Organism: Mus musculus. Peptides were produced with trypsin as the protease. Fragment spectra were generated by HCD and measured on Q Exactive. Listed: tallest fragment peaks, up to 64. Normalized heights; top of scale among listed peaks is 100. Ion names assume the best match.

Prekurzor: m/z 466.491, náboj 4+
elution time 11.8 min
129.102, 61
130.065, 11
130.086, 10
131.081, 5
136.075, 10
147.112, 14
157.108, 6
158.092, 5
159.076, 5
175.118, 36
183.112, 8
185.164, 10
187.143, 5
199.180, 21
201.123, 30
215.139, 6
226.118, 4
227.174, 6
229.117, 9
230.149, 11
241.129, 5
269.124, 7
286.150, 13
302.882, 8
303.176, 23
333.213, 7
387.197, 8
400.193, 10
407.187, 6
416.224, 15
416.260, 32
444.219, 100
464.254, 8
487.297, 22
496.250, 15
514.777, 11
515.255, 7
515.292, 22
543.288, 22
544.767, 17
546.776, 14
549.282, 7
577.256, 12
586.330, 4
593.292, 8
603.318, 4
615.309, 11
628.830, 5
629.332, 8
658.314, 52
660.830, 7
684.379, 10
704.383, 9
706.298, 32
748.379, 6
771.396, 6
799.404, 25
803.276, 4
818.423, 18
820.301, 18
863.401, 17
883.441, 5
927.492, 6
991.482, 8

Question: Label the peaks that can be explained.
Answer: 131.08 int(TG-CO) | 157.11 y1-H2O | 158.09 y1-NH3 | 159.08 int(TG) | 175.12 y1 | 187.14 int(LT-CO) | 201.12 int(DL-CO) | 215.14 int(LT) | 229.12 int(DL) | 230.15 int(TK) | 269.12 b2-NH3 | 286.15 b2 | 303.18 y2 | 387.20 b3 | 416.22 a4 | 416.26 y3 | 444.22 b4 | 464.25 y8-CH4SO²⁺ | 487.30 y4 | 496.25 y8²⁺ | 514.78 y9-CH4SO²⁺ | 515.29 a5 | 543.29 b5 | 546.78 y9²⁺ | 549.28 b10-H2O²⁺ | 603.32 y10²⁺ | 615.31 b11²⁺ | 628.83 y11-CH4SO²⁺ | 658.31 b6 | 660.83 y11²⁺ | 684.38 y6-CH4SO | 748.38 y6 | 771.40 b7 | 799.40 y7-CH4SO | 863.40 y7 | 927.49 y8-CH4SO

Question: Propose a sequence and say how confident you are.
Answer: RETGVDLTKDNM[Oxidation]ALQR (confidence 0.99)